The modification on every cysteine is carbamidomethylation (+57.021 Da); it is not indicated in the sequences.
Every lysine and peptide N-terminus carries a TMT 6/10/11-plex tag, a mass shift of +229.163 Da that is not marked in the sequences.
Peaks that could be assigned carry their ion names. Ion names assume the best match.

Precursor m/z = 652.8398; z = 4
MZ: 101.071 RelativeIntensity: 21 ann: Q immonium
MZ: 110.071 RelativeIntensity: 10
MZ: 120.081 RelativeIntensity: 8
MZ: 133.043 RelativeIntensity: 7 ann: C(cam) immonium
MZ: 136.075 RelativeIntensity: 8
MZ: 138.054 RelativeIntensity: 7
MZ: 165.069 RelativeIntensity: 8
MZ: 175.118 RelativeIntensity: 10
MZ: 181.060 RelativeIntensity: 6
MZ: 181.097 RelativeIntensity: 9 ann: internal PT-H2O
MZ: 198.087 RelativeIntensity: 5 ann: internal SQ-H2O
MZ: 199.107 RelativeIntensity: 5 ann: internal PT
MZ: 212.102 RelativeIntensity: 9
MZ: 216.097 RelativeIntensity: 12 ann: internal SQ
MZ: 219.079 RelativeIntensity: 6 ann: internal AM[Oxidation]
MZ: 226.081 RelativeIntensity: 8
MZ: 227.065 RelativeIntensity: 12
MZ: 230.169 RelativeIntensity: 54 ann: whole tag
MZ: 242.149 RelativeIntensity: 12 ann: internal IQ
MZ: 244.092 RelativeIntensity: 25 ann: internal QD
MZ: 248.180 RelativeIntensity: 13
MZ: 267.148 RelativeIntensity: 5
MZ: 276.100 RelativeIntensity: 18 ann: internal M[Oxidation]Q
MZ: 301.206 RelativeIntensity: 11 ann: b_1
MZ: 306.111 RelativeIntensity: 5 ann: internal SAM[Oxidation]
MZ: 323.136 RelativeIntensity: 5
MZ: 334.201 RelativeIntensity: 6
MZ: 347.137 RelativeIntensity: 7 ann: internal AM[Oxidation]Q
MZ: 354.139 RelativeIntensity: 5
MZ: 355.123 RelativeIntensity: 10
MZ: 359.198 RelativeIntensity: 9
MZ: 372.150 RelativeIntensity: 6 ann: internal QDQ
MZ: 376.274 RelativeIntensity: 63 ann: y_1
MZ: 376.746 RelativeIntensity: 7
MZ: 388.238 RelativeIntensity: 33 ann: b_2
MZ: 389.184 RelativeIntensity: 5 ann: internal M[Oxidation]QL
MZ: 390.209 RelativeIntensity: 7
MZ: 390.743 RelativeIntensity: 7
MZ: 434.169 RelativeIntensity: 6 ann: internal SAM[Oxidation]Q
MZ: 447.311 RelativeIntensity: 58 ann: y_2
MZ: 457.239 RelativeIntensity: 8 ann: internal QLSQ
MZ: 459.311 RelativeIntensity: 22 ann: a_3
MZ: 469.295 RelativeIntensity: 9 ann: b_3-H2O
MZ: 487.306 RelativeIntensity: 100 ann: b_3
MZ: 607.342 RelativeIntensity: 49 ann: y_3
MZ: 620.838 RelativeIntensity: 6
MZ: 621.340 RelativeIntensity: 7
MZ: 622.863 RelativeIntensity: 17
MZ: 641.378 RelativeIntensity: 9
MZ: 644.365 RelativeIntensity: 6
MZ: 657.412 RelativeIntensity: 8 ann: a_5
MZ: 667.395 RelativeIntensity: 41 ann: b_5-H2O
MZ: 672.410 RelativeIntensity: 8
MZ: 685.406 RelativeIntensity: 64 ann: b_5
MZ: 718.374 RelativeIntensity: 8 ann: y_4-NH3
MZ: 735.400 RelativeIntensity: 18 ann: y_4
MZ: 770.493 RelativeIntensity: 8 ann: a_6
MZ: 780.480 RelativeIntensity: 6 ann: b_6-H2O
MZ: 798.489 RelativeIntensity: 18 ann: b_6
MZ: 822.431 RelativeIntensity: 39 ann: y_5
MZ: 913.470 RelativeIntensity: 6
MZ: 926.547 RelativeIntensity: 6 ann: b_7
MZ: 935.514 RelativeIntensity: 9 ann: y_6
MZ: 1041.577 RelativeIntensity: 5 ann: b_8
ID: ASVPTIQDQASAM[Oxidation]QLSQCAK - 99%
Formula: C103[13C]8H188N28[15N]2O37S2 | Error: -3.9 ppm | Bond coverage: 13 of 19 | Protein: Talin-1 (Tln1, P26039) | Protein positions: 1006-1025

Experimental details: Organism of origin: Mus musculus. Experimental condition: material: CD4+ T cell blasts; extract: streptavidin affinity purification; mixed: p110δ-AviTag vs control pull-down, unstimulated vs TCR-stimulated. Enzymatic digestion was performed using trypsin. Recorded with HCD fragmentation (instrument: Q Exactive Plus).